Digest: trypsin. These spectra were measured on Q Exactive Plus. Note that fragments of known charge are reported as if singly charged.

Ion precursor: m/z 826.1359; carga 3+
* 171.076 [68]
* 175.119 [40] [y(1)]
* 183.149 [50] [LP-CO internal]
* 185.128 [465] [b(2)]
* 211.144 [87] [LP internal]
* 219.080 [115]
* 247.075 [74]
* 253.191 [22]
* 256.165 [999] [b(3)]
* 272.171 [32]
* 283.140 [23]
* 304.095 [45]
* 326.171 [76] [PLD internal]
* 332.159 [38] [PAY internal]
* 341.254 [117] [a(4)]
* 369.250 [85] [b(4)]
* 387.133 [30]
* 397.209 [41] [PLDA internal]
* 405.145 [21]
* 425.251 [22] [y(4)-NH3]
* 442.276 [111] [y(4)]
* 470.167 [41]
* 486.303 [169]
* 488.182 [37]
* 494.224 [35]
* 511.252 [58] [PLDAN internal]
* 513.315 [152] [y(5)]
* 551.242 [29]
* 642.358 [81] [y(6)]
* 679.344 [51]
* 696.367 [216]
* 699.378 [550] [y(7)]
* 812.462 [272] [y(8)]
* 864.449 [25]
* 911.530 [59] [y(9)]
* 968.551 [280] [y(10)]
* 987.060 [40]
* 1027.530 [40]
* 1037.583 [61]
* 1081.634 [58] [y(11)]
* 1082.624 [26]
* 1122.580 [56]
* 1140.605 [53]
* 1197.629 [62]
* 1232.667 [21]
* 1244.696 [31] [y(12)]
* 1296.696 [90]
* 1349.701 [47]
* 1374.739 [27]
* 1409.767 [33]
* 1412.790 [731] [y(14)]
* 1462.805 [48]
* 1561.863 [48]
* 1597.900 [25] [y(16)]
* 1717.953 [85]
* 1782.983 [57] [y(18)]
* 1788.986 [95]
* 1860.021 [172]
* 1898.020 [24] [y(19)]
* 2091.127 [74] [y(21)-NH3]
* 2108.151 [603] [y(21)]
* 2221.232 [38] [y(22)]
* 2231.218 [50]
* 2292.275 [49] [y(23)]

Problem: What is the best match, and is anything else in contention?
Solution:
#1 ALALPLDANGKPAYIGVLGEAPVAR (high)

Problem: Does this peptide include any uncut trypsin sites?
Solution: No missed sites.